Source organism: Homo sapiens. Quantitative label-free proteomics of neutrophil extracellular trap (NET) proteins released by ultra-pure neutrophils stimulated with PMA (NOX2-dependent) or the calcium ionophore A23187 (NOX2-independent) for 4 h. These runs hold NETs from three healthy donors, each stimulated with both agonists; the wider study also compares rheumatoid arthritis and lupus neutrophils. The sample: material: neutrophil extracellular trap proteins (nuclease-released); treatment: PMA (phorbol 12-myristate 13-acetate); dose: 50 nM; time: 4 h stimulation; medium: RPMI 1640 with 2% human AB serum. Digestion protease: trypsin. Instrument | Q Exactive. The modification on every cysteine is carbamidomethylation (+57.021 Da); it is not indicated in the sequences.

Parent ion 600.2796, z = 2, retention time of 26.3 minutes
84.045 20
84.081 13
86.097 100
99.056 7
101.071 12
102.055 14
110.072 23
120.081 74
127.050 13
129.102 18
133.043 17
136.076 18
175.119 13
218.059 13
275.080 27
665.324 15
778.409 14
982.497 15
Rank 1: CGGFLVREDF 85%; or another sequence or form 15%
Chemical formula: C53H78N14O16S | Precursor mass error: +0.5 ppm | Bond coverage: 4 of 9 | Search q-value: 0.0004 | Protein: Cathepsin G (CTSG, P08311) | Location: 49-58 | Taxon: Homo sapiens | Neutral mass: 1198.545 Da | Order not fixed by the main ion series: C1-G2, V6-F10
Peak identities: 86.097 [Imm-L/I], 120.081 [Imm-F], 275.080 [b3], 84.045 [Imm-E-H2O], 133.043 [a1], 982.497 [y8], 665.324 [y5], 778.409 [y6], 102.055 [Imm-E], 218.059 [b2]